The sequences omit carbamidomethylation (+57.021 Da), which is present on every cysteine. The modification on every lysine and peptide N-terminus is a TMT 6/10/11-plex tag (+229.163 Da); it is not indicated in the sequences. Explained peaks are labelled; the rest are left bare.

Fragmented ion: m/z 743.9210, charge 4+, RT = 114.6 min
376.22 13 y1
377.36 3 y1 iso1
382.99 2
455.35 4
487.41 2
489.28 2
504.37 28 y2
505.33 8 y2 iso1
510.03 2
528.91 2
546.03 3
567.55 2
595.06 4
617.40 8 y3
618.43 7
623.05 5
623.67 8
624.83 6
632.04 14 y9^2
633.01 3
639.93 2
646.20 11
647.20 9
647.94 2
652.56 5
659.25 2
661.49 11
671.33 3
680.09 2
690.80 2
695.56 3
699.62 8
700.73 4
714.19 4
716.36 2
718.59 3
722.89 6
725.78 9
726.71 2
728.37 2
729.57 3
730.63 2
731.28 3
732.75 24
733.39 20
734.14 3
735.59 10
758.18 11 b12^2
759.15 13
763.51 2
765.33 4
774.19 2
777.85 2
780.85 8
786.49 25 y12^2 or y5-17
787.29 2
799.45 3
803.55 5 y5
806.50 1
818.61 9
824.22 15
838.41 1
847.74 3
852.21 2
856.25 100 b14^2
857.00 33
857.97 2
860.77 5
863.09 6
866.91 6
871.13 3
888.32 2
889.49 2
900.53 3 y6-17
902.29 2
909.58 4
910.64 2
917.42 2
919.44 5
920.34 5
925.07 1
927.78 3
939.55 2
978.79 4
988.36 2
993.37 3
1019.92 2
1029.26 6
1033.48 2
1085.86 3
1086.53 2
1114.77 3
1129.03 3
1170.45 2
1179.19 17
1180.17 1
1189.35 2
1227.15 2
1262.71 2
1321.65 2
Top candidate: VIPSQEHLNGPLPVPFTNGEIQK [99%]
Modified residues: only the fixed ones
Explained intensity: 34%
Backbone bonds with an ion: 6 of 22
From protein: Na(+)/H(+) exchange regulatory cofactor NHE-RF1 (NHERF1, O14745)
Order not fixed by the main ion series: V1-L12, P13-V14, P15-N18, G19-E20

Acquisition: Sampled organism(s): Homo sapiens. Digestion enzyme: trypsin. Peptides were fragmented with CID and the spectra were recorded on Orbitrap Fusion Lumos. MS2 resolution: low (0.5 m/z tolerance).